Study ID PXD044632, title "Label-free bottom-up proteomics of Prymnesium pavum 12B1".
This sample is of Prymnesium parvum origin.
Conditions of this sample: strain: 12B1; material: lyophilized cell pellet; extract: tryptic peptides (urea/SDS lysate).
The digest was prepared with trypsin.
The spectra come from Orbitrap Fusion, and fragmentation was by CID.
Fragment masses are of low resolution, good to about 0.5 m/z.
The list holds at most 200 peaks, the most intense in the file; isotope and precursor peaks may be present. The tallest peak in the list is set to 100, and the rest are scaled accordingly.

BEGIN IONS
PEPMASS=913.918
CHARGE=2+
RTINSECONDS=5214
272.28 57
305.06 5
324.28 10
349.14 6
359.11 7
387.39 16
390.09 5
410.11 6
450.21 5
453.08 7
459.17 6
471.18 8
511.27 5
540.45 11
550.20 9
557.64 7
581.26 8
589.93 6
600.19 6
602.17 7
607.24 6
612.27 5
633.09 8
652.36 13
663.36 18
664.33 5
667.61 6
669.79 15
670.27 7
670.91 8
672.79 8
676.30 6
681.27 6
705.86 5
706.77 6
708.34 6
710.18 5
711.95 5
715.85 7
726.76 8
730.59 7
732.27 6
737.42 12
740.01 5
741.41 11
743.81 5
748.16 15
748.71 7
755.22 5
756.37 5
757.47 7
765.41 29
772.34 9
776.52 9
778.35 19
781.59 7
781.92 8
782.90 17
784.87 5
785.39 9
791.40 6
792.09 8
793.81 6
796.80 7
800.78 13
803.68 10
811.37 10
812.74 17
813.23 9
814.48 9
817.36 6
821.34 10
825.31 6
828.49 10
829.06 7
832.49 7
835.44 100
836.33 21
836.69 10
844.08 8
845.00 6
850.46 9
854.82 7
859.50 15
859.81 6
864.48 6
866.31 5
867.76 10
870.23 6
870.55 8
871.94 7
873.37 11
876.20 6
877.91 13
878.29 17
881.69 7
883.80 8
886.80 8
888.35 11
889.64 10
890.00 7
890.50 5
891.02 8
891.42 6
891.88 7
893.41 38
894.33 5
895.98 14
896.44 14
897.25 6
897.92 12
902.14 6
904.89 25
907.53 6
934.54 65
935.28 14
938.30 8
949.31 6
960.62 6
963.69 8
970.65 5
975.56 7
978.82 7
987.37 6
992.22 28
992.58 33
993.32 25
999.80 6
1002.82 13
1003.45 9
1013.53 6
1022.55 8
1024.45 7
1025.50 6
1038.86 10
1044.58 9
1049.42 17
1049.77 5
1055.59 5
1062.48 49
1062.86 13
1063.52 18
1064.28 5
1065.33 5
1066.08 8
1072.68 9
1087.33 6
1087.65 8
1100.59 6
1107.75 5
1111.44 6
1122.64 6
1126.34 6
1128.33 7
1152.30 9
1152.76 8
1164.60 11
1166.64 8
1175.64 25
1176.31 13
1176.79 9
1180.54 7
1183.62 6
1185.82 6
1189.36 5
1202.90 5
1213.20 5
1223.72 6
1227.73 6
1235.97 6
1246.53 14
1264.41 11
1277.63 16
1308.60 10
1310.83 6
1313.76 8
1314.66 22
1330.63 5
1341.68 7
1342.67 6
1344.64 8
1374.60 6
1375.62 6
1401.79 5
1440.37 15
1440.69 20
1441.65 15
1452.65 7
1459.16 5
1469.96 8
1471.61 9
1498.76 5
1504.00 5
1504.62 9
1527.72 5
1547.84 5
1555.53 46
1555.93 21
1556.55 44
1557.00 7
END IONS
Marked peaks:
y2 +PR 272.28
y3 +D 387.39
y4 +Y 550.20
y5 +L 663.36
y6 +D 778.35
y7 +G 835.44
y8 +V 934.54
y9 +Q 1062.48
y10 +L 1175.64
y11 +A 1246.53
b2 +YC[Carbamidomethyl] 324.28
b3 +E 453.08
b4 +Q 581.26
b5 +A 652.36
b6 +L 765.41
b7 +Q 893.41
b8 +V 992.58
b9 +G 1049.42
b10 +D 1164.60
b11 +L 1277.63
b12 +Y 1440.69
b13 +D 1555.53
y9-H2O 1044.58
a6 737.42
precursor-H2O++ 904.89
y5 isotope 664.33
y7 isotope 836.33
b7 isotope 894.33
b12 isotope 1441.65
Match: YC[Carbamidomethyl]EQALQVGDLYDPR
Confidence in the match: secure, 99%
PTMs: carbamidomethylation on C2 | Molecular formula: C79H119N21O27S | Calculated mass: 1825.8305 Da | Species: Prymnesium parvum | Stretches of unproven order: Y1-C2, P14-R15